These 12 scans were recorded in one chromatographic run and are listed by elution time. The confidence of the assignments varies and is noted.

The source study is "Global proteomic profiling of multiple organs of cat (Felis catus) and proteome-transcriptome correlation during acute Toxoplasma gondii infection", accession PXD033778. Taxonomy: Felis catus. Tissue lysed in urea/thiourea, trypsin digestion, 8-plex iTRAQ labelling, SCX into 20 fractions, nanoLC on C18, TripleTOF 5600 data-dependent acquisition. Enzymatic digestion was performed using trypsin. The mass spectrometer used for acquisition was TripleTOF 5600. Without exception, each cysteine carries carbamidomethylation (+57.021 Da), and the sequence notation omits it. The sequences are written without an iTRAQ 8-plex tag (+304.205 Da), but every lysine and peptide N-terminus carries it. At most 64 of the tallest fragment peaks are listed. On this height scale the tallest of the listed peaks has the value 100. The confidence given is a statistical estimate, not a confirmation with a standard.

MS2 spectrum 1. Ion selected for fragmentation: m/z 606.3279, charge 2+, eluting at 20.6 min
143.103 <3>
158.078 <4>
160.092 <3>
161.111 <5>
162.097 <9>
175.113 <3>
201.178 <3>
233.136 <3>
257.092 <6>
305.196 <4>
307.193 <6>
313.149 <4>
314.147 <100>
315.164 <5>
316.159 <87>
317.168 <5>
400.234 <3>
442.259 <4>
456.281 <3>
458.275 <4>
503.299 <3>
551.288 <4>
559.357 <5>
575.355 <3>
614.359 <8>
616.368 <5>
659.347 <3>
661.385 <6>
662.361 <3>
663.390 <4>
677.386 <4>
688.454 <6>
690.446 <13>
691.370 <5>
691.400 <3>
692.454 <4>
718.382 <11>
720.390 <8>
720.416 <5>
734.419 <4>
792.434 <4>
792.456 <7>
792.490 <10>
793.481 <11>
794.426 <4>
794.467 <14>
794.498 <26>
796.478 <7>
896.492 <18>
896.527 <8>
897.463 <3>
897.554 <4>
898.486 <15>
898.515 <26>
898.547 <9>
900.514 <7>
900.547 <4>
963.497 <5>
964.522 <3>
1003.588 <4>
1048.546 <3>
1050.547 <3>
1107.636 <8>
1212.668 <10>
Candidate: not identified

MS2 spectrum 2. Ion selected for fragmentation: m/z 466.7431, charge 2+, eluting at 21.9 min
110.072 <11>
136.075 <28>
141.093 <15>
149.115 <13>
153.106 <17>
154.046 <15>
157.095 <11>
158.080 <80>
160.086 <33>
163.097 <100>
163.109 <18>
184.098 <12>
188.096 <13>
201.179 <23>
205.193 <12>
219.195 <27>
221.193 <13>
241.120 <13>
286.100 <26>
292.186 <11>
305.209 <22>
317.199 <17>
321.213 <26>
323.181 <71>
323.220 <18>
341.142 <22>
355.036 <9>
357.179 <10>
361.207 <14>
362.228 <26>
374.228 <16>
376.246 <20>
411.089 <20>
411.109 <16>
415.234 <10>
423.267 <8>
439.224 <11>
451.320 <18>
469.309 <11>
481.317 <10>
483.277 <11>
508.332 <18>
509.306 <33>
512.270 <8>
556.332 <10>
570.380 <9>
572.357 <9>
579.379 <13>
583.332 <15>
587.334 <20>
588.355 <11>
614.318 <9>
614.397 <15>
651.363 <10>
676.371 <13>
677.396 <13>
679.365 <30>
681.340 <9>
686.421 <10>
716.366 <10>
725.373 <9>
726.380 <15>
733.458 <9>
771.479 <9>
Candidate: none found

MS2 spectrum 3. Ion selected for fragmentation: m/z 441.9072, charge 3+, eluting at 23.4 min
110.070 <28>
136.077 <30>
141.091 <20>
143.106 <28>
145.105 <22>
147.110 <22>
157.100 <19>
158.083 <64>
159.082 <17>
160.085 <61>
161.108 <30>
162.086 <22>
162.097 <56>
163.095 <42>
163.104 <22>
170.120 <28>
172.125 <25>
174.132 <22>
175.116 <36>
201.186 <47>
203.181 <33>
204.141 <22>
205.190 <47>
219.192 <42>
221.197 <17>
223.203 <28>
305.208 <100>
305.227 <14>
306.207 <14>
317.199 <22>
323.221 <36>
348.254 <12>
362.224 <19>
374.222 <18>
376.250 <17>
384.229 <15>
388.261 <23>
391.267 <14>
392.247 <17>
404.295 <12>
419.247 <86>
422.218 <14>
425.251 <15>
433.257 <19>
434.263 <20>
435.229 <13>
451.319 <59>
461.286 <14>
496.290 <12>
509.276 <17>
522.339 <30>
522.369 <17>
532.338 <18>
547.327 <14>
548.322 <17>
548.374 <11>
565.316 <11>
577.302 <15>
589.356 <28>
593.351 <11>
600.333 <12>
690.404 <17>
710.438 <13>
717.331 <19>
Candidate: unassigned

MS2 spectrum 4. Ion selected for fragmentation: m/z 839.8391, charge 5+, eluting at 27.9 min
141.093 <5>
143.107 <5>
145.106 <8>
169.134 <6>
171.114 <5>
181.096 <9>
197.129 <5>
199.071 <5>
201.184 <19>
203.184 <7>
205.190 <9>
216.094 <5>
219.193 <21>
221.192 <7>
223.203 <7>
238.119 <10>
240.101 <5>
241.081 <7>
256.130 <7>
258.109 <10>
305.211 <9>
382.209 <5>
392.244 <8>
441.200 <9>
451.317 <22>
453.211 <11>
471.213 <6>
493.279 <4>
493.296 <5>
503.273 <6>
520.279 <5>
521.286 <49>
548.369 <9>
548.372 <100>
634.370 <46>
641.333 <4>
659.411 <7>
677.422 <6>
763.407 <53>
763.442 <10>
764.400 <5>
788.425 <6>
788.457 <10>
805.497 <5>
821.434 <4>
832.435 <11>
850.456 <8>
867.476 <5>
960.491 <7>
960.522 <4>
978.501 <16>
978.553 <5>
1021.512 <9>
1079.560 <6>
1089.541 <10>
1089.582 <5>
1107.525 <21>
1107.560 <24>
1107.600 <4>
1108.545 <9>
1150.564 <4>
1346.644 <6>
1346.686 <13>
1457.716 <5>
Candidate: SEIESQEPVEDSKEQEPSGGATLGPTVQEPK 0.90
Calculated mass: 4194.1584 Da
Bond coverage: 10 of 30
Protein's organism: Felis catus
Ion assignments: 169.134 int. PV-CO; 171.114 int. LG; 197.129 int. PV; 238.119 int. GPT-H2O; 256.130 int. GPT; 258.109 int. QE; 305.211 tag ion; 392.244 b(1)+; 441.200 int. PVED; 451.317 y(1)+; 493.296 a(2)+; 503.273 b(2)-H2O+; 521.286 b(2)+; 548.372 y(2)+; 634.370 b(3)+; 659.411 y(3)-H2O+; 677.422 y(3)+; 763.407 b(4)+; 788.457 y(4)-NH3+; 832.435 b(5)-H2O+; 850.456 b(5)+; 960.491 b(6)-H2O+; 978.501 b(6)+; 1089.541 b(7)-H2O+; 1107.560 b(7)+

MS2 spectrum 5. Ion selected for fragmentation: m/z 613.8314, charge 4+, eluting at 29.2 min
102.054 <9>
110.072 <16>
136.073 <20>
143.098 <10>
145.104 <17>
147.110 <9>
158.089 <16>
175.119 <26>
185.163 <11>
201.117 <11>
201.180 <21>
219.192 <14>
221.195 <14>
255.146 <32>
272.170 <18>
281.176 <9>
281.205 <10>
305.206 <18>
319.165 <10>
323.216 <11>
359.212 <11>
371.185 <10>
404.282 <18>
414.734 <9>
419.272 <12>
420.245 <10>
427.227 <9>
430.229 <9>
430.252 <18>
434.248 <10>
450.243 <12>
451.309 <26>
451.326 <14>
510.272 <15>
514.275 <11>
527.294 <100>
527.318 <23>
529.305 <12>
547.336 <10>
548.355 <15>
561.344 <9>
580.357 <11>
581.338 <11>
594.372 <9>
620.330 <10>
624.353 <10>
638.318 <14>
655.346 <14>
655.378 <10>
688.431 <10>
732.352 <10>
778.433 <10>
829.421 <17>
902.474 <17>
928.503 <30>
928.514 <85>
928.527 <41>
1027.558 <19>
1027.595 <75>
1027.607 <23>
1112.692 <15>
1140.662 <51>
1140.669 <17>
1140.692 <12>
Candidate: RAPSPDVIVLSDNEQPASPR 0.90
Calculated mass: 2451.3025 Da
Bond coverage: 7 of 19
Protein's organism: Felis catus
Ion assignments: 102.054 imm(E); 175.119 y(1)+; 255.146 y(2)-NH3+; 272.170 y(2)+; 510.272 y(5)-NH3+; 527.294 y(5)+; 638.318 y(6)-NH3+; 655.346 y(6)+; 928.514 b(6)+; 1027.595 b(7)+; 1140.669 b(8)+

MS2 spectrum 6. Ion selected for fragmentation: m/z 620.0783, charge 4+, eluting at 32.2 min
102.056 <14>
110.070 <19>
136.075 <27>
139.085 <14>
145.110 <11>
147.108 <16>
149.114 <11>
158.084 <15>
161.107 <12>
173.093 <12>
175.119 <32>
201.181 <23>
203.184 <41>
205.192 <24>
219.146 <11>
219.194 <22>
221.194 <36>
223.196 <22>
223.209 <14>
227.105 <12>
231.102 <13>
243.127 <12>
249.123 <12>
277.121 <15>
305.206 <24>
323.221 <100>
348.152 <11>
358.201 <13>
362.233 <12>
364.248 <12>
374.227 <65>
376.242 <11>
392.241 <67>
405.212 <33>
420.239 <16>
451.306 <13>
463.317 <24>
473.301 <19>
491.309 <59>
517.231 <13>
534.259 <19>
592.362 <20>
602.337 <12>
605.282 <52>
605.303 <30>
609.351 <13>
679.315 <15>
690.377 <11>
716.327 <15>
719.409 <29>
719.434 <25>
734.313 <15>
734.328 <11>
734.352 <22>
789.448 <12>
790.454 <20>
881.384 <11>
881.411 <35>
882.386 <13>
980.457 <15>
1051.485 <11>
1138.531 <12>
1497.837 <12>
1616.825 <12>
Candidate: no confident match

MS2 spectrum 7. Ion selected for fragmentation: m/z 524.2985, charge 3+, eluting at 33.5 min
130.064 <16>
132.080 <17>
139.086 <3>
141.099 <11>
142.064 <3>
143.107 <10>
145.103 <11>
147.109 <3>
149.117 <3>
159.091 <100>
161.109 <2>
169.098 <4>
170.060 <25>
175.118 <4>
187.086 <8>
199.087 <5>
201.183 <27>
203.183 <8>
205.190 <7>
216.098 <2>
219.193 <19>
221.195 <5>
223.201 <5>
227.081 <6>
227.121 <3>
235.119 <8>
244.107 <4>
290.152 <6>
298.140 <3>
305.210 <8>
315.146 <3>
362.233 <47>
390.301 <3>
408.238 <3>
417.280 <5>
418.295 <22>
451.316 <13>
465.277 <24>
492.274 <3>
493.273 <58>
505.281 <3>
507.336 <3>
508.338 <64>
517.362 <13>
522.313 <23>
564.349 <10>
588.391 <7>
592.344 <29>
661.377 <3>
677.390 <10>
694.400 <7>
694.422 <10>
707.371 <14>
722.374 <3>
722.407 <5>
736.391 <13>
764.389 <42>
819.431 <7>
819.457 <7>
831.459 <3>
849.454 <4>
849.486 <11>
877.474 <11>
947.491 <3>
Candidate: GERETWGK 0.45
Ion assignments: 159.091 imm(W); 305.210 tag ion; 362.233 b(1)+; 451.316 y(1)+; 508.338 y(2)+; 677.390 y(3)-NH3+; 694.422 y(3)+; 877.474 b(5)+

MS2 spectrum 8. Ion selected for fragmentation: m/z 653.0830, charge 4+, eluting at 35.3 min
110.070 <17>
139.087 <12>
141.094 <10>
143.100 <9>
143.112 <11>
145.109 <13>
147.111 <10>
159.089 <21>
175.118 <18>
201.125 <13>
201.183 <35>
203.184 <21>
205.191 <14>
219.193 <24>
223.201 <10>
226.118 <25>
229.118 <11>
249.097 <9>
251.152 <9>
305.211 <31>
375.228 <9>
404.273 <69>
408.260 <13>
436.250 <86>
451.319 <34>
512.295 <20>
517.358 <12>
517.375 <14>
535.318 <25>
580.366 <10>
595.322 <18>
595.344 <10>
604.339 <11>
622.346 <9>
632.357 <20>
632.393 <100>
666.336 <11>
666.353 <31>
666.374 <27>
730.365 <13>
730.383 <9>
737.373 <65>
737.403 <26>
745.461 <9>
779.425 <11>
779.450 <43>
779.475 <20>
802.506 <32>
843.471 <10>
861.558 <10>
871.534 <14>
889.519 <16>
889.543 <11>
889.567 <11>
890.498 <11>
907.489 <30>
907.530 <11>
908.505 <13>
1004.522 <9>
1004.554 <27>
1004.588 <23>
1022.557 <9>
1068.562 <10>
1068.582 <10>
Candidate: unknown

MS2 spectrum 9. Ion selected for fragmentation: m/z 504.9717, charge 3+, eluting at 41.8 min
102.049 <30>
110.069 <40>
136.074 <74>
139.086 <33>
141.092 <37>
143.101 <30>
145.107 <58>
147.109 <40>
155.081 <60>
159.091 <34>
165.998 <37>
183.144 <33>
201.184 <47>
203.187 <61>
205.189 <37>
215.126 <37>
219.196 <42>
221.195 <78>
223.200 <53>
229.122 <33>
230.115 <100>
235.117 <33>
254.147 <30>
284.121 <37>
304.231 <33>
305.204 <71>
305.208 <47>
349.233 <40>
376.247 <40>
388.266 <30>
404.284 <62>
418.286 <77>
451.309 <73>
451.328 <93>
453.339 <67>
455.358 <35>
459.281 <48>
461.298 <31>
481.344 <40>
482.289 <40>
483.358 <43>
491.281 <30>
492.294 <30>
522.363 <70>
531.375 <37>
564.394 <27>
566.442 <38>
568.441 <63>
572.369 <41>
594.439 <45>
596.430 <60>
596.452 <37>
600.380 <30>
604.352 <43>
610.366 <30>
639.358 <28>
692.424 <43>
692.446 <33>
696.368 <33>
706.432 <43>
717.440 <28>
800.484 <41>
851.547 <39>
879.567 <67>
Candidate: not identified

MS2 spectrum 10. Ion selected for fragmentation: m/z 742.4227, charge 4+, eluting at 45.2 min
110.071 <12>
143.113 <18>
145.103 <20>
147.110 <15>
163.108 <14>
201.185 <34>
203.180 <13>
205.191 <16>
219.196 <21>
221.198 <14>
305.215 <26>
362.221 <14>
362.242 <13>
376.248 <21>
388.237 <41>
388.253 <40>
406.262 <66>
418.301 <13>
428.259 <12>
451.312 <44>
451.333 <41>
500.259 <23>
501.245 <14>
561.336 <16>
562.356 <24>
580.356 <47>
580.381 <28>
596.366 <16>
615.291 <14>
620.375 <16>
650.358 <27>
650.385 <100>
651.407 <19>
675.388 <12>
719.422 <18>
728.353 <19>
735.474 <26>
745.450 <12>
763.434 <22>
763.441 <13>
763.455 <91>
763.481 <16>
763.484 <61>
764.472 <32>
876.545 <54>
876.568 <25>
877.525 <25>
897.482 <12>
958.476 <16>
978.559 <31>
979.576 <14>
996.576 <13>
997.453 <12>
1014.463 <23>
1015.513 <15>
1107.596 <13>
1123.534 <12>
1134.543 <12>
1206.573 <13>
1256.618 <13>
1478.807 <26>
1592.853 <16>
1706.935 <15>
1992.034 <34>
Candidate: TPFLLVGTQIDLRDDPSTIEK 0.90
Calculated mass: 2965.6586 Da
Bond coverage: 9 of 20
Protein's organism: Felis catus
Ion assignments: 406.262 b(1)+; 451.312 y(1)+; 562.356 y(2)-H2O+; 580.356 y(2)+; 650.385 b(3)+; 745.450 b(4)-H2O+; 763.455 b(4)+; 876.545 b(5)+; 978.559 y(6)+; 1592.853 y(11)+; 1992.034 y(15)+

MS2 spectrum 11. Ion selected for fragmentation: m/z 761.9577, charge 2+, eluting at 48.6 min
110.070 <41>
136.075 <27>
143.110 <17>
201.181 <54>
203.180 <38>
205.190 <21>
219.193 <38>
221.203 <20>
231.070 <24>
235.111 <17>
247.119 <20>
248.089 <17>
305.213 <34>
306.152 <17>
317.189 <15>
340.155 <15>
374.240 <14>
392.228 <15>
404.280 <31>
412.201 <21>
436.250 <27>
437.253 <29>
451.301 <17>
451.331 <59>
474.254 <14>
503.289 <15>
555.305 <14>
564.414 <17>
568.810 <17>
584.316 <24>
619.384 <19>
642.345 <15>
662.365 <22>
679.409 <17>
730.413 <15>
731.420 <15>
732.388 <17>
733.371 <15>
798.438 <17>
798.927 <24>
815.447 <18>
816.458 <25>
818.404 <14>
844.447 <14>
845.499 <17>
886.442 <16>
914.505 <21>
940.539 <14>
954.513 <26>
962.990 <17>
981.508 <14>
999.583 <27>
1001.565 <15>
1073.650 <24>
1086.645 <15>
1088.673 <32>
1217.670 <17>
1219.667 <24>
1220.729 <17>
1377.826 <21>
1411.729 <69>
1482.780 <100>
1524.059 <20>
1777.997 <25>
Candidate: unidentified

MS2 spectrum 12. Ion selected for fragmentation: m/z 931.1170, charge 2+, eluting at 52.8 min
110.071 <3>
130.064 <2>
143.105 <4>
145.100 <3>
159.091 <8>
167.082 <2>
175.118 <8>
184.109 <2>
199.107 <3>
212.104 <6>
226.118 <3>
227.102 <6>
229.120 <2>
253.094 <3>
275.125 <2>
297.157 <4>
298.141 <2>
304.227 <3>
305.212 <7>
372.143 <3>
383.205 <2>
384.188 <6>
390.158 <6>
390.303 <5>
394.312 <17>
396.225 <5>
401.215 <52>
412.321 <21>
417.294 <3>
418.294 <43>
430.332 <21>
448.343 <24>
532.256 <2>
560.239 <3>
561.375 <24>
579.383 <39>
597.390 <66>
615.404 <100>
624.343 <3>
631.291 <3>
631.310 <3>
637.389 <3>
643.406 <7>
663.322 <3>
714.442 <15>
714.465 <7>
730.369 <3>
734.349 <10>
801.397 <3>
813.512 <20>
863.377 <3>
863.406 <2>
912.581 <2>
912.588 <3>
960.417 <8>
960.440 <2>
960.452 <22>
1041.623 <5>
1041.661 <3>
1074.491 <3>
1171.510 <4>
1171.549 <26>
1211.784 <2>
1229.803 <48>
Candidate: none found